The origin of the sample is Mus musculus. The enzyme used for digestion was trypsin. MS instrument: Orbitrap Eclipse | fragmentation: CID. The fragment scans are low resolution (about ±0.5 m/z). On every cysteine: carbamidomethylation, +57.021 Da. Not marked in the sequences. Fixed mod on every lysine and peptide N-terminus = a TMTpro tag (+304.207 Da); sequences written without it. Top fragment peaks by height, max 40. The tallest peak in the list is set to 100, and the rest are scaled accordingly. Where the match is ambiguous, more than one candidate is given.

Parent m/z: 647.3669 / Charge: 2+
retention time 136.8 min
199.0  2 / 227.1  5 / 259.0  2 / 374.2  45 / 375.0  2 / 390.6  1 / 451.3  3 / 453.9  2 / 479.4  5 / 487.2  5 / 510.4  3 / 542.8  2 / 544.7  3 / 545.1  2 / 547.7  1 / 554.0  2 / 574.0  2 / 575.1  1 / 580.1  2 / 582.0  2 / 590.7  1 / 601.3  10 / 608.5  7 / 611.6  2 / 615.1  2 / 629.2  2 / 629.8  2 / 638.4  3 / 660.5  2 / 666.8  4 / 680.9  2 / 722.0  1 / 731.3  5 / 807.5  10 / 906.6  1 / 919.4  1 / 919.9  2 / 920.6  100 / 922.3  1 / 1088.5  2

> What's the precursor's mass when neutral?
1292.719 Da, the result of (m/z minus 1.00728) times 2.

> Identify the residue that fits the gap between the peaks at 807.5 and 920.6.
gap=113.1; residue=leucine or isoleucine (L/I); residue mass=113.1

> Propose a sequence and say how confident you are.
LELFLPEE [95%]

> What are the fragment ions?
b5: 920.6
y3: 374.2
b4: 807.5
y4: 487.2
precursor-H2O^2: 638.4
y2-H2O: 259.0
y3 iso1: 375.0

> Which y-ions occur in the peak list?
y3 and y4.

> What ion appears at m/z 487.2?
m/z 487.2 is identified as y4, representing the last 4 residues (LPEE), charge 1+.

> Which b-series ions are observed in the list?
b4 and b5.

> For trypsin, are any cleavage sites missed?
Zero missed sites.